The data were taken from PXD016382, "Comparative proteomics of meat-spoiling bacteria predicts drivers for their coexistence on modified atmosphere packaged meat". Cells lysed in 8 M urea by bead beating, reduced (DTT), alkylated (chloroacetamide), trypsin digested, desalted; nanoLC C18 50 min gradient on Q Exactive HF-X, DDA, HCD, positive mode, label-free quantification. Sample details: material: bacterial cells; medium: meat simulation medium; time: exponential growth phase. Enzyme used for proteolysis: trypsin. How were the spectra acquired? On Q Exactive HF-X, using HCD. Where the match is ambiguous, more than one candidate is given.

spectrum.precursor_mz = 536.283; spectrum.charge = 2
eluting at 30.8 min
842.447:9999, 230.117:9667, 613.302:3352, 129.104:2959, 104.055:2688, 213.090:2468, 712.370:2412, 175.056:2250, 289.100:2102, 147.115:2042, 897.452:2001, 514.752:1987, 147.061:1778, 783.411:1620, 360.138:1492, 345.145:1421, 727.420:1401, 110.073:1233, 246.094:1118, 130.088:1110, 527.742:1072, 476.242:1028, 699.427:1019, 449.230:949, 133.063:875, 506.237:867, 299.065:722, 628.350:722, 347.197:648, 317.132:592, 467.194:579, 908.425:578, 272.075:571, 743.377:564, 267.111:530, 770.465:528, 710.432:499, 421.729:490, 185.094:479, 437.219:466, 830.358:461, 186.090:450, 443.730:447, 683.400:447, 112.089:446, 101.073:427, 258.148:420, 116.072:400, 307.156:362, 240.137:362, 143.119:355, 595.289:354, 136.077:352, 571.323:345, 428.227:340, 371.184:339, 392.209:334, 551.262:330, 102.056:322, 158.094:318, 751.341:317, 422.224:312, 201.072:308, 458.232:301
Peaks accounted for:
112.09  R-NH3 immonium
129.10  a(2)
133.06  y(1)
213.09  y(2)-NH3
230.12  y(2)
345.15  y(3)
392.21  y(7)-NH3(2+)
421.73  b(8)(2+)
428.23  b(4)
449.23  y(8)-H2O(2+)
458.23  y(8)(2+)
628.35  b(6)
699.43  a(7)
727.42  b(7)
783.41  y(7)-NH3
842.45  b(8)
897.45  y(8)-H2O
Peptide candidates:
1) VGDRVTVDPN (0.99)
PTMs: none; Theoretical neutral mass: 1070.5356 Da; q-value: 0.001; Order not fixed by the main ion series: V1-G2, D3-R4, V5-T6